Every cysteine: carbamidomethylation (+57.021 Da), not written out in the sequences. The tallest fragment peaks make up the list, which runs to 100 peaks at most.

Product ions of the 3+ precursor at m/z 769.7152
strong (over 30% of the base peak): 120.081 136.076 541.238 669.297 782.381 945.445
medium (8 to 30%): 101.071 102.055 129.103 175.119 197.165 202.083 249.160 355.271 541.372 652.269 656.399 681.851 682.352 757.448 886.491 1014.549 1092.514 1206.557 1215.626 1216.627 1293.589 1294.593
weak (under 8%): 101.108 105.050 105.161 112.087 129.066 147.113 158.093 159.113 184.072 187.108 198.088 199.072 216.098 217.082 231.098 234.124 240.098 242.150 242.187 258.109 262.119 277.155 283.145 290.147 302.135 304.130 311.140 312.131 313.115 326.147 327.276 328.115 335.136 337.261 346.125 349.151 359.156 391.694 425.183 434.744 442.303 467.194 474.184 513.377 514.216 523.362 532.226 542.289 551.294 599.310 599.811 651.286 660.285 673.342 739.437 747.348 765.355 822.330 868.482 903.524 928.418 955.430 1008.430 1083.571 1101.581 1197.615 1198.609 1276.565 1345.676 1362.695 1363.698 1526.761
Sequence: KLISVDTEQSNFYLQN(-nh3)GPDR
Estimated probability: 0.70
Runners-up: something else [0.30]
Measured neutral mass: 2306.124 Da
Ion assignments: 101.07 [immonium Q], 101.11 [a1], 102.06 [immonium E], 112.09 [immonium R-NH3], 120.08 [immonium F], 136.08 [immonium Y], 158.09 [y1-NH3], 159.11 [int SV-CO], 175.12 [y1], 184.07 [int SN-H2O], 187.11 [int SV], 198.09 [int QS-H2O], 199.07 [int DT-H2O], 202.08 [int SN], 216.10 [int QS], 217.08 [int DT], 231.10 [int TE], 240.10 [int EQ-H2O], 242.15 [int LQ], 242.19 [b2], 249.16 [int YL-CO], 258.11 [int EQ], 262.12 [y5-H2O++], 277.16 [int YL], 283.15 [int FY-CO], 290.15 [y2], 302.14 [int SVD], 311.14 [int FY], 326.15 [y6-H2O++], 327.28 [a3], 328.12 [int DTE-H2O], 337.26 [b3-H2O], 346.13 [int DTE], 349.15 [int SNF], 355.27 [b3], 359.16 [int TEQ], 391.69 [y7++], 425.18 [int NFY], 434.74 [b8-H2O++], 442.30 [b4], 474.18 [int DTEQ], 513.38 [a5], 523.36 [b5-H2O], 541.24 [y5], 541.37 [b5], 542.29 [b10-H2O++], 551.29 [b10++], 599.31 [b11-H2O++], 599.81 [b11-H2O++ M+1], 651.29 [y6-H2O], 652.27 [y6-NH3], 656.40 [b6], 669.30 [y6], 673.34 [b12-NH3++], 681.85 [b12++], 682.35 [b12++ M+1], 739.44 [b7-H2O], 757.45 [b7], 765.36 [y7-NH3], 782.38 [y7], 868.48 [b8-H2O], 886.49 [b8], 928.42 [y8-NH3], 945.45 [y8], 1014.55 [b9], 1083.57 [b10-H2O], 1092.51 [y9], 1101.58 [b10], 1197.62 [b11-H2O], 1206.56 [y10], 1215.63 [b11], 1216.63 [b11 M+1], 1276.57 [y11-NH3], 1293.59 [y11], 1294.59 [y11 M+1], 1345.68 [b12-NH3], 1362.70 [b12], 1363.70 [b12 M+1]

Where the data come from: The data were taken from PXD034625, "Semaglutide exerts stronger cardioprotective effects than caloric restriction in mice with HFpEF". Taxonomy: Mus musculus. Conditions of this sample: material: blood plasma. Protease: trypsin. Fragmentation: HCD.